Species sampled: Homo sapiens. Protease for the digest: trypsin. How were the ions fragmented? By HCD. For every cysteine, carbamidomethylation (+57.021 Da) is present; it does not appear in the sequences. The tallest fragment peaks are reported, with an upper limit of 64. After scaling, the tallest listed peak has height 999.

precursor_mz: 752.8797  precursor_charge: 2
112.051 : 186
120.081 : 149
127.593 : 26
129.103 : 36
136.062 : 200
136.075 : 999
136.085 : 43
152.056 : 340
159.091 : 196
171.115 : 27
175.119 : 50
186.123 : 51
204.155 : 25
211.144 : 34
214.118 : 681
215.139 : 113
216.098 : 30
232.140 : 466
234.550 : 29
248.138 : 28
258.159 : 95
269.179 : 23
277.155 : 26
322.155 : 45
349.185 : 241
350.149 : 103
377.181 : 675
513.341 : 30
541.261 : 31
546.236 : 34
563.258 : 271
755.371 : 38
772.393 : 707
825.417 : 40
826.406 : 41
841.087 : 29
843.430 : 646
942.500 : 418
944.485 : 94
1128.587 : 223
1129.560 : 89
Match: (+43.01)-GLYWVAPLNTDGR
Certainty: firm, 99%
PTMs: carbamylation on the N-terminus
Molecular formula: C68H101N19O20
Error: -1.4 ppm
Matched intensity: 79%
From protein: Olfactomedin-4 (OLFM4, Q6UX06)
Protein's organism: Homo sapiens
Neutral mass: 1503.745 Da
Stretches of unproven order: G1-L2, P7-D11
Marked peaks:
112.051 : 186 (?)
120.081 : 149 (?)
127.593 : 26 (?)
129.103 : 36 (?)
136.062 : 200 (?)
136.075 : 999 (Imm-Y)
136.085 : 43 (?)
152.056 : 340 (?)
159.091 : 196 (Imm-W)
171.115 : 27 (?)
175.119 : 50 (y1)
186.123 : 51 (a2)
204.155 : 25 (?)
211.144 : 34 (PL internal)
214.118 : 681 (b2)
215.139 : 113 (?)
216.098 : 30 (NT internal)
232.140 : 466 (y2)
234.550 : 29 (?)
248.138 : 28 (?)
258.159 : 95 (?)
269.179 : 23 (?)
277.155 : 26 (LY internal)
322.155 : 45 (YW-CO internal)
349.185 : 241 (a3)
350.149 : 103 (YW internal)
377.181 : 675 (b3)
513.341 : 30 (?)
541.261 : 31 (PLNTD internal)
546.236 : 34 (?)
563.258 : 271 (b4)
755.371 : 38 (y7-NH3)
772.393 : 707 (y7)
825.417 : 40 (y8-H2O)
826.406 : 41 (y8-NH3)
841.087 : 29 (?)
843.430 : 646 (y8)
942.500 : 418 (y9)
944.485 : 94 (?)
1128.587 : 223 (y10)
1129.560 : 89 (?)